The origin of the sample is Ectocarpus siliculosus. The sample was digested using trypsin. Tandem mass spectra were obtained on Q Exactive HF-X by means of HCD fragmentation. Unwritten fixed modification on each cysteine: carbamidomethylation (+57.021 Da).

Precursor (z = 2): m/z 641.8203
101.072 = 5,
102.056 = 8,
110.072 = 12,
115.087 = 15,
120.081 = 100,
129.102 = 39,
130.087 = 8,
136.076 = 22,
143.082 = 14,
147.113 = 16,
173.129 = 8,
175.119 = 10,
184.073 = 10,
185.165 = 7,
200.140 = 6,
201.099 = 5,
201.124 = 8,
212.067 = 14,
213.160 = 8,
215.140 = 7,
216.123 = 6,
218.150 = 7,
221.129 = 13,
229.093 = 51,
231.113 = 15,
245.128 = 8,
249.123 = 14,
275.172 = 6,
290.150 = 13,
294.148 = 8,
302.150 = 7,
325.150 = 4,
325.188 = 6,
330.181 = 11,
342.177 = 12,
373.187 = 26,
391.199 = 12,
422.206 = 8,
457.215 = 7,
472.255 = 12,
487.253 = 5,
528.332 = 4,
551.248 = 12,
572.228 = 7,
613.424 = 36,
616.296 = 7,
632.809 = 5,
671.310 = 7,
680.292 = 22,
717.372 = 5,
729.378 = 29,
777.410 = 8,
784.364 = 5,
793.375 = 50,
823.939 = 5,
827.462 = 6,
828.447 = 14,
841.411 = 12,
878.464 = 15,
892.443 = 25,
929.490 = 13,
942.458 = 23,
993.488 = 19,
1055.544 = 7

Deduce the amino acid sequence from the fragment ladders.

Since the precursor at m/z 641.8203 has charge 2+, its neutral mass is 1281.626 Da.

y ladder, read from the C-terminal end, beginning with water plus a proton (19.018):
y1 147.113: +128.095 = K
y2 218.150: +71.037 = A
y3 275.172: +57.022 = G
y4 422.206: +147.034 = M(+15.99)
y5 551.248: +129.042 = E
y6 680.292: +129.044 = E
y7 793.375: +113.083 = L/I
y8 892.443: +99.068 = V
y9 993.488: +101.045 = T
Difference between MH+ and the last y ion: 289.15 = an unassigned stretch

Starting from a proton (1.007), the b series reads from the N-terminus:
b2 143.082: +142.075 = perhaps A + A
b3 290.150: +147.068 = F
b4 391.199: +101.049 = T

What the steps support is <gap 142.075>FTVLEEM(ox)GAK; they leave the rest open. Leu and Ile weigh the same, so both are written L.

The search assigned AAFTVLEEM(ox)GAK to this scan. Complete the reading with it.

The gap of 142.075 is AA, calculated 142.074.
The whole peptide comes to 1281.627 Da, against 1281.626 measured.

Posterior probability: 99%
Identified fragments:
147.11  y1
218.15  y2
275.17  y3
422.21  y4
551.25  y5
680.29  y6
793.38  y7
892.44  y8
993.49  y9
143.08  b2
290.15  b3
391.20  b4
129.10  y1-H2O
130.09  y1-NH3
200.14  y2-H2O
201.12  y2-NH3
487.25  y5-CH4SO
616.30  y6-CH4SO
729.38  y7-CH4SO
828.45  y8-CH4SO
929.49  y9-CH4SO
373.19  b4-H2O
472.26  b5-H2O
115.09  a2
632.81  precursor-H2O(2+)
185.17  internal-VL-CO
213.16  internal-VL
221.13  internal-FT-CO
231.11  internal-FT-H2O
249.12  internal-FT
102.06  immonium E
120.08  immonium F
Apparently also in the isolation window: NNITGLVDYM(ox)K/2 at m/z 642.32, with b2 229.09, y2 294.15, b3 342.18, y3 457.22, y5 671.31, y7 841.41, y8 942.46, y9 1055.54